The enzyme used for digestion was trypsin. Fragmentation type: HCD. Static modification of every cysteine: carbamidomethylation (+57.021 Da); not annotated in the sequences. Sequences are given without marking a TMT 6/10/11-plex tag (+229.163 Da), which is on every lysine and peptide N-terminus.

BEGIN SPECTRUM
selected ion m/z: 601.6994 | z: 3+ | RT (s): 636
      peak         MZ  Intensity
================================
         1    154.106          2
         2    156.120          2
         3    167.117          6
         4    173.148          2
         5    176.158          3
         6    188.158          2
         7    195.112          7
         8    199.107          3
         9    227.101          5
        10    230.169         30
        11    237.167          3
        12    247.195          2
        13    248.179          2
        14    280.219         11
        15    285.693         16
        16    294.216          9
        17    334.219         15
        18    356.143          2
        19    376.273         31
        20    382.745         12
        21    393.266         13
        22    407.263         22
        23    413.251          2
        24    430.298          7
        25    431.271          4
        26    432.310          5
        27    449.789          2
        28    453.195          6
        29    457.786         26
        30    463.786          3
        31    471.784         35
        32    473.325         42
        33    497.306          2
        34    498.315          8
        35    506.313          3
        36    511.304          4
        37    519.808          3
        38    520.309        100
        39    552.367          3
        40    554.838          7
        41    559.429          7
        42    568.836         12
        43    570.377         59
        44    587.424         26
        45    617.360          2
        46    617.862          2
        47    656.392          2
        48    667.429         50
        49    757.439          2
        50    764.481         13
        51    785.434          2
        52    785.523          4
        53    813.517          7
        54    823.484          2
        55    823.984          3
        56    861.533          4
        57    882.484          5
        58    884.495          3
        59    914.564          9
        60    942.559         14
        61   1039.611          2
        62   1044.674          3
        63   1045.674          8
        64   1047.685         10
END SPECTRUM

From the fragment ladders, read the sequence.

In neutral form, the 3+ precursor at m/z 601.6994 has a mass of 1802.076 Da.

y-ion series, C-terminus onward, starting at 19.018 (water plus a proton):
y1 376.273: +357.255 = K(+229.16)
y2 473.325: +97.052 = P
y3 570.377: +97.052 = P
y4 667.429: +97.052 = P
y5 764.481: +97.052 = P
y6 861.533: +97.052 = P
Gap between the last y ion and the whole peptide (MH+): 941.55 = unidentified residues

b ions read from the N-terminal end; the starting point is a proton (1.007):
b1 587.424: +586.417 = K(+229.16) with the terminal +229.16
b3 813.517: +226.093 = a gap that could be E + P
b4 942.559: +129.042 = E
b5 1039.611: +97.052 = P

Combined: K<226.093>EPPPPPK. These steps give only the mass of each gap.

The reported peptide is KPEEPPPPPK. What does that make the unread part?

226.093 = PE (calculated 226.095)
The peptide's calculated mass is 1802.091 Da.

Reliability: 99%
Annotated peaks: 167.117 internal PP-CO | 195.112 internal PP | 199.107 internal PE-CO | 227.101 internal PE | 230.169 whole tag | 237.167 y2 2+ | 285.693 y3 2+ | 294.216 b1 2+ | 334.219 y4 2+ | 356.143 internal PEE | 376.273 y1 | 382.745 y5 2+ | 407.263 b3 2+ | 431.271 y6 2+ | 453.195 internal PEEP | 471.784 b4 2+ | 473.325 y2 | 511.304 b5-H2O 2+ | 520.309 b5 2+ | 552.367 y3-H2O | 559.429 a1 | 568.836 b6 2+ | 570.377 y3 | 587.424 b1 | 617.360 b7 2+ | 617.862 b7 2+ isotope | 667.429 y4 | 764.481 y5 | 785.523 a3 | 813.517 b3 | 861.533 y6 | 914.564 a4 | 942.559 b4 | 1039.611 b5